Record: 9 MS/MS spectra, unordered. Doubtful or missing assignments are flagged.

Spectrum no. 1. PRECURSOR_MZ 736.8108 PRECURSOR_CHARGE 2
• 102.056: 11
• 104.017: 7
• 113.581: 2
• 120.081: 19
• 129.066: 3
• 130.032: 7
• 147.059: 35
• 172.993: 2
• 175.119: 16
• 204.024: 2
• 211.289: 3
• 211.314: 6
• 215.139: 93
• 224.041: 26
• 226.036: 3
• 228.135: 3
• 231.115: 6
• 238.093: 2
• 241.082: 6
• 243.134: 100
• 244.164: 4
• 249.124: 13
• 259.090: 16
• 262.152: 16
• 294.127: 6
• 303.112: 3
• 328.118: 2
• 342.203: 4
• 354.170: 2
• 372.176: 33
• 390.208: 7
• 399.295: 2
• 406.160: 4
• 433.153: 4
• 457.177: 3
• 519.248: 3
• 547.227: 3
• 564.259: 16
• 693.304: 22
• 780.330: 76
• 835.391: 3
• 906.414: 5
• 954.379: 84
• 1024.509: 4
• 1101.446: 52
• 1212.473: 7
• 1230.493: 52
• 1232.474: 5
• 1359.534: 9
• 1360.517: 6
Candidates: no confident match

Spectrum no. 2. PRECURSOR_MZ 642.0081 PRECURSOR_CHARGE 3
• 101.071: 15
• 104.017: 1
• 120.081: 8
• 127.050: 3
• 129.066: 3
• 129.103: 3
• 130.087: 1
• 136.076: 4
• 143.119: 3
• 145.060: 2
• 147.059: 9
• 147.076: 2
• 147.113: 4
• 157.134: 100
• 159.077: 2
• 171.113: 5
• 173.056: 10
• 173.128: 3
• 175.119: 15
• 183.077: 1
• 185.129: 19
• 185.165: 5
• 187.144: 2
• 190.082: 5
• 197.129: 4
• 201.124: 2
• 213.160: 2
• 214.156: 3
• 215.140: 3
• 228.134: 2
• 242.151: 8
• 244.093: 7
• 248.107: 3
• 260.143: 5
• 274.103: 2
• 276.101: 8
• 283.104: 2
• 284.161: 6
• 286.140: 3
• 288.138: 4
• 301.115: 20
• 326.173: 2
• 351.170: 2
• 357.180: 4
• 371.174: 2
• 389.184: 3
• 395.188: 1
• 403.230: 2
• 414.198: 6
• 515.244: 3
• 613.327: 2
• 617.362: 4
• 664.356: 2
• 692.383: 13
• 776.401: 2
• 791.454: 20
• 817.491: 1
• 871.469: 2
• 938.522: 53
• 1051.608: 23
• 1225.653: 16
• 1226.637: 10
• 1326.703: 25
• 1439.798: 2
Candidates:
* AIGDQLTC[+71.0371]IFVD[-18.0106]HGLLR [35%]
Peak labels: Q immonium 101.071, F immonium 120.081, int(IG-CO) 143.119, int(GD-CO) 145.060, a2 157.134, int(IG) 171.113, int(GD) 173.056, y1 175.119, b2 185.129, int(LT-CO) 187.144, int(LT-H2O) 197.129, a3 214.156, int(LT) 215.140, b3 242.151, int(DQ) 244.093, int(TC[+71.0371]-CO) 248.107, int(C[+71.0371]I-CO) 260.143, int(TC[+71.0371]) 276.101, int(IGD) 286.140, int(C[+71.0371]I) 288.138, int(GDQ) 301.115, b4 357.180, int(LTC[+71.0371]-H2O) 371.174, int(LTC[+71.0371]) 389.184, int(IGDQ) 414.198, y10^2 613.327, y6 692.383, y7 791.454, y8 938.522, y9 1051.608, y10 1225.653, y11 1326.703, y12 1439.798

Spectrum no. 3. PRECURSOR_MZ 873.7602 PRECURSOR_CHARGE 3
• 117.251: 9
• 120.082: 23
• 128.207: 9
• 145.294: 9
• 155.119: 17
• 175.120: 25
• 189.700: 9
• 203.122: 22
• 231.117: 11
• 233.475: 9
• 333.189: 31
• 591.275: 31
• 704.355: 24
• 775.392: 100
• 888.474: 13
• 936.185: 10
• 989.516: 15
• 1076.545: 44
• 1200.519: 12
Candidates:
* VMPGDNTEMNVELISTIAIEEGTR [90%]
Modified residues: none
Peak labels: y1 175.120, a2 203.122, b2 231.117, y3 333.189, y5 591.275, y6 704.355, y7 775.392, y8 888.474, y9 989.516, y10 1076.545

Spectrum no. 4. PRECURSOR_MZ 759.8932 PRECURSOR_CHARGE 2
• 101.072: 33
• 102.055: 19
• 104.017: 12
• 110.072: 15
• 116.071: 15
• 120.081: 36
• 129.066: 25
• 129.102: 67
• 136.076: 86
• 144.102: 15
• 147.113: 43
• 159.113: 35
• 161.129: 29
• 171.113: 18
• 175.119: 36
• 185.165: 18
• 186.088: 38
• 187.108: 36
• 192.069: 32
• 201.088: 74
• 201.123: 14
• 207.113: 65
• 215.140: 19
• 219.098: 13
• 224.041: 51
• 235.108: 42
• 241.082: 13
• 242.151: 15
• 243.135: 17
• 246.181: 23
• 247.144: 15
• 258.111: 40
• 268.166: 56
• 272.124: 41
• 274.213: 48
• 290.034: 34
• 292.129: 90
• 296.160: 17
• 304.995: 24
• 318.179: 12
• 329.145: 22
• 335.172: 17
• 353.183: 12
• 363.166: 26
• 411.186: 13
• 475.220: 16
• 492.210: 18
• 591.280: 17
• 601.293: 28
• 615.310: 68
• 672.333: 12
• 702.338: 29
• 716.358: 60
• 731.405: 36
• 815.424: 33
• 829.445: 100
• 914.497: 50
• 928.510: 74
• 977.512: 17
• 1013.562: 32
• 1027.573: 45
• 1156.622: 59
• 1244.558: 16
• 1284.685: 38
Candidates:
* AYGAEVVLTPGE(me)E(me)R [85%]
Modified residues: methylation on E12 and methylation on E13
Peak labels: E immonium 102.055, Y immonium 136.076, y1 175.119, a2 207.113, b2 235.108, int(GAE) 258.111, b3 292.129, y2 318.179, a4 335.172, b4 363.166, b5 492.210, b6 591.280, y5 615.310, b7-H2O 672.333, y6 716.358, y7 829.445, y8 928.510, y9 1027.573, y10 1156.622, y12 1284.685

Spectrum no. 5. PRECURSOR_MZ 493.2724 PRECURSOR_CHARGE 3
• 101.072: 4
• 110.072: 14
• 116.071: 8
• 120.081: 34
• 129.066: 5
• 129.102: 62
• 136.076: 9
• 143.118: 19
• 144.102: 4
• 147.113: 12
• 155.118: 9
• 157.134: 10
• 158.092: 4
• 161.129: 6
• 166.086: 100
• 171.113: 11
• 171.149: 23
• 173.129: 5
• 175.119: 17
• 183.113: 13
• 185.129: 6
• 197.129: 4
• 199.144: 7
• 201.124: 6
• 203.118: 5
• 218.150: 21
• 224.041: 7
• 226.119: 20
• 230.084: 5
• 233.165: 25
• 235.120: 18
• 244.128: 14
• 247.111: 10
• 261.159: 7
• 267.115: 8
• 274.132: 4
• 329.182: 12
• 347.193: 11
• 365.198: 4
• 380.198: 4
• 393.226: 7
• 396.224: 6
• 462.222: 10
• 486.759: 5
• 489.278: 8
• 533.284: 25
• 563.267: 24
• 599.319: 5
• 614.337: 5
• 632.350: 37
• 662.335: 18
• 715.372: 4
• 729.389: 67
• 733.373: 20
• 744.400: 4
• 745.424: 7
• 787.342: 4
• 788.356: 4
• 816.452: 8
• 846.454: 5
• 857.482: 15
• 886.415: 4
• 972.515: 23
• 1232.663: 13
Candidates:
* HPGAVAVLAVTDEGK(me) [35%]
* HPGAVAVLAVTDE(me)GK [15%]
Peak labels for the leading candidate: H immonium 110.072, y1-H2O 143.118, y1-NH3 144.102, y1 161.129, y2-NH3 201.124, y2 218.150, int(PGA) 226.119, b2 235.120, b3-H2O 274.132, y3-H2O 329.182, y3 347.193, int(PGAVA) 396.224, y4 462.222, b6 533.284, y5 563.267, b7-H2O 614.337, b7 632.350, y6 662.335, y7 733.373, y8 846.454

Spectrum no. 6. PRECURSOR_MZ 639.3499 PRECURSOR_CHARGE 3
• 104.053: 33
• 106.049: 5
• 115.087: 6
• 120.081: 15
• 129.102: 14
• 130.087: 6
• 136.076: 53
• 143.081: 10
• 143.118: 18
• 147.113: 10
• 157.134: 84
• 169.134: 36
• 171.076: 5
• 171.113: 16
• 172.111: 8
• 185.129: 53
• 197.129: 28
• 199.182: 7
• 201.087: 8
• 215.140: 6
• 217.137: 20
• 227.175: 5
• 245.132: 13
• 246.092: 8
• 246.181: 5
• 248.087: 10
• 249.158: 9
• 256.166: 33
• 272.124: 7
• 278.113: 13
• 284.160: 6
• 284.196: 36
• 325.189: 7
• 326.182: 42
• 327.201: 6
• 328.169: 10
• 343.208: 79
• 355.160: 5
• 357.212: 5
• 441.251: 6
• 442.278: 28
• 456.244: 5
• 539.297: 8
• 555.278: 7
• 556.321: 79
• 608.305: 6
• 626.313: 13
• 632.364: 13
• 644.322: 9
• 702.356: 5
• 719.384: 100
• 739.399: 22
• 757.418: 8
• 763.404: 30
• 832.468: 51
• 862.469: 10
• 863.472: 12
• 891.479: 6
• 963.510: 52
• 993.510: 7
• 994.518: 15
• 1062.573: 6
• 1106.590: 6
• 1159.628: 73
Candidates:
* AIAAETSLPVMLYNVPGR(me) [85%]
Modified residues: methylation on R18
Peak labels: M immonium 104.053, int(AA-CO) 115.087, Y immonium 136.076, int(AA) 143.081, a2 157.134, int(PV-CO) 169.134, y3^2 172.111, b2 185.129, int(PV) 197.129, int(AE) 201.087, int(ML-CO) 217.137, int(ML) 245.132, b3 256.166, int(AAE) 272.124, int(YN) 278.113, y3-NH3 326.182, b4 327.201, int(PVM) 328.169, y3 343.208, int(LPVM) 441.251, y4 442.278, b5 456.244, y5-NH3 539.297, y5 556.321, b7-H2O 626.313, b7 644.322, y6-NH3 702.356, y6 719.384, b8-H2O 739.399, b8 757.418, y7 832.468, y8 963.510, y9 1062.573, y10 1159.628

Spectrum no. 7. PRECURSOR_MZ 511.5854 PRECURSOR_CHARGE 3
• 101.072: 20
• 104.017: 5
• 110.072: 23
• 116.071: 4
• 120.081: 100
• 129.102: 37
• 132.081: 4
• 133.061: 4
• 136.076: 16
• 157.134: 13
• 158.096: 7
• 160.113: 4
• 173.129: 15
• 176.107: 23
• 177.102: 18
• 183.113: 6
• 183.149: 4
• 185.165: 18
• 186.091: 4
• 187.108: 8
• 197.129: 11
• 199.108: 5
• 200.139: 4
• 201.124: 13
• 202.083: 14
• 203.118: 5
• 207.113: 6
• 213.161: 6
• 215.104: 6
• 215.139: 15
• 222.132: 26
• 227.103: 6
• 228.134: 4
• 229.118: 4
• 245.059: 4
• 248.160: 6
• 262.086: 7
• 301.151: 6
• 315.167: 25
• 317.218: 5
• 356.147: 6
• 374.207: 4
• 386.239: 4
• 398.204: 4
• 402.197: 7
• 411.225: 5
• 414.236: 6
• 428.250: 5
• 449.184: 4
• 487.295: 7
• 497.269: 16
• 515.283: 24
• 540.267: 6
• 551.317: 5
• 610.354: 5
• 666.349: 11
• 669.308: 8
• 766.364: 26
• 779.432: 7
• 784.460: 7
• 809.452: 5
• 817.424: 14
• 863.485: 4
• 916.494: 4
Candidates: no reliable match

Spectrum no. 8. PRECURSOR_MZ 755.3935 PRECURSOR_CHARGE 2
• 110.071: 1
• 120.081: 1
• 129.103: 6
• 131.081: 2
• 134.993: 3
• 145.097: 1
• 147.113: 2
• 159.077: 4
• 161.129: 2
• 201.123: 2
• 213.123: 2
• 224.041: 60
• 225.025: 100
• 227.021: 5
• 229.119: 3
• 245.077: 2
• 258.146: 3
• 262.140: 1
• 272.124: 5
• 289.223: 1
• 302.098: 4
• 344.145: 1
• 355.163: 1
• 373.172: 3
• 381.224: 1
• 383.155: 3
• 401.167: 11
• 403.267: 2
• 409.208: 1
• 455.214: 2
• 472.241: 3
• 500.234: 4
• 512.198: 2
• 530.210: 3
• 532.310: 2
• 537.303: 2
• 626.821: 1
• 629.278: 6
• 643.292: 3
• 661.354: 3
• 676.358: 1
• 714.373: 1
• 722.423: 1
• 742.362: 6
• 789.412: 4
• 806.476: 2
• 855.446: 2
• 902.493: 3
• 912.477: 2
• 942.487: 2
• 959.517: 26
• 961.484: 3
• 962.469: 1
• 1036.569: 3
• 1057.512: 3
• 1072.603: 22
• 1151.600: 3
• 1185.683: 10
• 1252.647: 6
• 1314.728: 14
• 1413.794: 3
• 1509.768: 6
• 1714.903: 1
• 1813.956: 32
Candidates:
* SAVTDSE(me)GIVKFDK [40%]
Peak labels: F immonium 120.081, y1-H2O 129.103, a2 131.081, y1 147.113, b2 159.077, b3 258.146, y2 262.140, y3 409.208, y4 537.303, y11^2 626.821, y12^2 676.358, y7 806.476, y9 1036.569, y10 1151.600, y11 1252.647

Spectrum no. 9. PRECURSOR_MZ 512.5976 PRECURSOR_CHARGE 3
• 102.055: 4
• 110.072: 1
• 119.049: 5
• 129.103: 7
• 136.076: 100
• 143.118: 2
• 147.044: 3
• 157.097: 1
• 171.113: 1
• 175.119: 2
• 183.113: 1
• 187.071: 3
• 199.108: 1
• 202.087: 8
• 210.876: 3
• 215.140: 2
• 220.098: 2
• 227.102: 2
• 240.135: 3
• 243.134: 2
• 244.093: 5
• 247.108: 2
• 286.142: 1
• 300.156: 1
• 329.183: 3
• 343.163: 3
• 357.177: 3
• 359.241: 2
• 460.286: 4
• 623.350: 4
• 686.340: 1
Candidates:
* LEKGEEPEYTALR at M+1 [90%]
Modified residues: none
Peak labels: E immonium 102.055, Y immonium 136.076, y1 175.119, int(GE) 187.071, int(EP-CO) 199.108, a2 215.140, int(EP) 227.102, b2 243.134, y3 359.241, y4 460.286, y5 623.350, b6 686.340

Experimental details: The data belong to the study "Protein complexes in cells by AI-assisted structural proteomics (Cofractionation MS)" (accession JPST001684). The sample originates from Bacillus subtilis subsp. subtilis str. 168. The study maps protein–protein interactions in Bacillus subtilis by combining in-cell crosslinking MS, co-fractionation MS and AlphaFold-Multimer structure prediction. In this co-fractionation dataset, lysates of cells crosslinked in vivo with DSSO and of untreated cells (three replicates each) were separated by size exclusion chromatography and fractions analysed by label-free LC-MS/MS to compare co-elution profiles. Enzymatic digestion was performed using trypsin. Which instrument? Q Exactive.